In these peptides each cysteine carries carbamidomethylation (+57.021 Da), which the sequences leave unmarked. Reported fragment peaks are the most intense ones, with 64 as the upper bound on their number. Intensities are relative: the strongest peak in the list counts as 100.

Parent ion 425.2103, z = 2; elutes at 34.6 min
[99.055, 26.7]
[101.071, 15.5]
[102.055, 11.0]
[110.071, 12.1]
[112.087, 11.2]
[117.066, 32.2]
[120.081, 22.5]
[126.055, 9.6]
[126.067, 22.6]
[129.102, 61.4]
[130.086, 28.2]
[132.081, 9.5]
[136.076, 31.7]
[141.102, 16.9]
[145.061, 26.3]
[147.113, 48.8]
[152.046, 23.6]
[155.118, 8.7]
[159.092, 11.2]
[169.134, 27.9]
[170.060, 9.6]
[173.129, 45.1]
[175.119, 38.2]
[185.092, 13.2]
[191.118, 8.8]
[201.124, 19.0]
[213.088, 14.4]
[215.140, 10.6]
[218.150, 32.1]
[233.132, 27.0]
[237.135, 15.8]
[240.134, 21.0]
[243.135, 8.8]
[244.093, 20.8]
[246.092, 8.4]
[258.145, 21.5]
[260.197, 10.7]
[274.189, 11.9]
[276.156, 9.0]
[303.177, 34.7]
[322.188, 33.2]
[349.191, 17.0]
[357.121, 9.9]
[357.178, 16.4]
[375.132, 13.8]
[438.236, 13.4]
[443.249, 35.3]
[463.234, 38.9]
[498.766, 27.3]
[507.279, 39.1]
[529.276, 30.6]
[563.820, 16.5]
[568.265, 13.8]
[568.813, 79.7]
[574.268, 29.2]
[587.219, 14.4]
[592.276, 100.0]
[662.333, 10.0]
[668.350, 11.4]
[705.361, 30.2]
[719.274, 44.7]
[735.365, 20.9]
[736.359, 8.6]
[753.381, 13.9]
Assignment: GSIENMAK - very high
Modifications: none | Chemical formula: C34H60N10O13S | Explained intensity: 37% | Cleavages seen: 6 of 7
Fragment annotation: 102.06 [imm(E)]; 117.07 [a2]; 129.10 [y1-18]; 130.09 [y1-17]; 145.06 [b2]; 147.11 [y1]; 201.12 [y2-17]; 218.15 [y2]; 240.13 [b3-18]; 258.15 [b3]; 349.19 [y3]; 357.12 [internal ENM-18]; 357.18 [internal IEN]; 375.13 [internal ENM]; 463.23 [y4]; 574.27 [y5-18]; 592.28 [y5]; 705.36 [y6]

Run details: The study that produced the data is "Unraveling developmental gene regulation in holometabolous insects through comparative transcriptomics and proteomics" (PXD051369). The sample is from Bombyx mori. Conditions of this sample: material: whole animal; time: egg, freshly laid (white); stage: egg. Peptides were produced with trypsin as the protease. Mass spectrometer Orbitrap Exploris 480, fragmentation HCD.